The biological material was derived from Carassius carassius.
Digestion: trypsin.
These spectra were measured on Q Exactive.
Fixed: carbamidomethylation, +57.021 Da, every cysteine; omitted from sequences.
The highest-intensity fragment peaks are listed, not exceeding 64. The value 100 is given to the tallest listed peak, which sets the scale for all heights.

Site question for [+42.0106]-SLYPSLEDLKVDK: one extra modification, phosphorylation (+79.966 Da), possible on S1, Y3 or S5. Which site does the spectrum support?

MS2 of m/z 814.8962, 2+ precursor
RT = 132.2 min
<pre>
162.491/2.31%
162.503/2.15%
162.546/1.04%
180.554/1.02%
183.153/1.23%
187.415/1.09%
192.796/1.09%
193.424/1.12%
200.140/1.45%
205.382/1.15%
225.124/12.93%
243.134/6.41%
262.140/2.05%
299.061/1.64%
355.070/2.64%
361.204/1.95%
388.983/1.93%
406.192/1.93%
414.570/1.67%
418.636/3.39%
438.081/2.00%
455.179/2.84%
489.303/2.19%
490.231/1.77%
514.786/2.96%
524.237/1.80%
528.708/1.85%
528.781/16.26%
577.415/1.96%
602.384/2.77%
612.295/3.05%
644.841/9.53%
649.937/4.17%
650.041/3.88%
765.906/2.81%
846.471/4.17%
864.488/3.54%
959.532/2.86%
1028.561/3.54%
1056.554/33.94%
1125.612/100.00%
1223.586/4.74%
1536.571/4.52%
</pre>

b3 at 406.192, y10^2 at 612.295 and y10 at 1223.586 can be matched with the modification on S5, but not with it on Y3. ion(s): b2 at 243.134, y10^2 at 612.295 and y10 at 1223.586 | fits: S5 | does not fit: S1. The site is S5: [+42.0106]-SLYPS[+79.9663]LEDLKVDK.

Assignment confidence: 99%
Identified fragments: 262.140 y2; 361.204 y3; 489.303 y4; 602.384 y5; 846.471 y7; 959.532 y8; 1223.586 y10; 612.295 y10^2; 243.134 b2; 406.192 b3; 1028.561 y9-98; 514.786 y9-98^2; 1125.612 y10-98; 644.841 y11-98^2; 225.124 b2-18; 765.906 prec-98^2